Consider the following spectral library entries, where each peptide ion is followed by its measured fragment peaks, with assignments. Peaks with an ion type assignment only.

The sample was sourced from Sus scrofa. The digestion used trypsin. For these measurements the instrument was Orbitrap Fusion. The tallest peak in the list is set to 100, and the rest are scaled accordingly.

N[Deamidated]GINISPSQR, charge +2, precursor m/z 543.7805
175.118 = 8 "y1" | 200.140 = 9 "int. IN-CO" | 228.134 = 9 "int. IN" | 258.144 = 13 "a3" | 286.139 = 8 "b3" | 383.157 = 19 "b4-NH3" |
400.186 = 11 "b4" | 487.262 = 40 "y4" | 496.241 = 8 "b5-NH3" | 574.296 = 100 "y5" | 687.379 = 41 "y6" | 801.422 = 47 "y7"
How sure: very likely